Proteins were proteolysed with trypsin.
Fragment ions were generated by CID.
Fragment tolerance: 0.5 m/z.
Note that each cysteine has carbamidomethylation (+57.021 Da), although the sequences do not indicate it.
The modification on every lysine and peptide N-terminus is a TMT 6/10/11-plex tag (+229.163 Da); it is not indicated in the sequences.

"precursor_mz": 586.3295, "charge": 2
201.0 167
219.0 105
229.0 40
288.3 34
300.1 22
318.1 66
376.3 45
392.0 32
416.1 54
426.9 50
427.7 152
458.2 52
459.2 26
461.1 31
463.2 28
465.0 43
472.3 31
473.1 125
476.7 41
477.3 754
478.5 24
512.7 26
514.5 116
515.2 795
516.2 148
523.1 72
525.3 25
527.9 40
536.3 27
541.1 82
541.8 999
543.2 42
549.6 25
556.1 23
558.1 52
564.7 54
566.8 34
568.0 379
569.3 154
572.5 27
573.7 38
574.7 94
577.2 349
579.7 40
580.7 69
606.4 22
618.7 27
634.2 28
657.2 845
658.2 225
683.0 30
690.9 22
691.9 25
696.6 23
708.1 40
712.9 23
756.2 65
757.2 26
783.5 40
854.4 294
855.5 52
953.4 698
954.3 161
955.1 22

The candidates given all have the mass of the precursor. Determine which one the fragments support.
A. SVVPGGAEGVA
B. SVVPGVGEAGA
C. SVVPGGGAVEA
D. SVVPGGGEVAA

The answer is C, SVVPGGGAVEA. Matching b and y ions: 5 for A, 6 for B, 9 for C and 6 for D.

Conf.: near certain
Fragment annotation: y2-H2O (201.0), y2 (219.0), y3 (318.1), b2 (416.1), b3 (515.2), b3+i (516.2), precursor-H2O^2 (577.2), y8 (657.2), y8+i (658.2), y9 (756.2), y9+i (757.2), b8 (854.4), b8+i (855.5), b9 (953.4), b9+i (954.3)